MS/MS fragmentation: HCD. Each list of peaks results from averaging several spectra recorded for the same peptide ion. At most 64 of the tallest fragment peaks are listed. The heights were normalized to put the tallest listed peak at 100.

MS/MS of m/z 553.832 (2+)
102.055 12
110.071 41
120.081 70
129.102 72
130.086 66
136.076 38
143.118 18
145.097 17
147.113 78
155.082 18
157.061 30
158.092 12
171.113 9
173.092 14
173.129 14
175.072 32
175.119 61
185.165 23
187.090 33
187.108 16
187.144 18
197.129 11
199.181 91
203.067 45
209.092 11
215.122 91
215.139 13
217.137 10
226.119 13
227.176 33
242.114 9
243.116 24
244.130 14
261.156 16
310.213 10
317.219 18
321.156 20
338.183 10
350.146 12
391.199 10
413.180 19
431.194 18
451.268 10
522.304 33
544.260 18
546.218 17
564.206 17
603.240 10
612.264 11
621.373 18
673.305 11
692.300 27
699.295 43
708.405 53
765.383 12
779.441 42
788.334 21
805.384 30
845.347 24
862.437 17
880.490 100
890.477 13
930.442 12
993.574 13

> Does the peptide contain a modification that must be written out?
No.

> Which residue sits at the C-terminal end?
R (arginine).

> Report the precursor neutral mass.
It is 1105.649 Da, since (m/z − 1.00728) × 2 gives that value.

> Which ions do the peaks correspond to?
* 175.119 = y(1) +R
* 338.183 = y(2) +Y
* 451.268 = y(3) +L
* 522.304 = y(4) +A
* 621.373 = y(5) +V
* 708.405 = y(6) +S
* 779.441 = y(7) +A
* 880.490 = y(8) +T
* 993.574 = y(9) +L
* 227.176 = b(2) +LL
* 158.092 = y(1)-NH3
* 321.156 = y(2)-NH3
* 310.213 = b(3)-H2O
* 199.181 = a(2)
* 136.076 = immonium Y

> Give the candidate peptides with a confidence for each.
LLTASVALYR
Reliability: 99%
Other candidates: none in contention

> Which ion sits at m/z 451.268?
The ion y(3) accounts for m/z 451.268: the last 3 residues (LYR), charge 1+.

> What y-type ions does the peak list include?
y1, y2, y3, y4, y5, y6, y7, y8 and y9.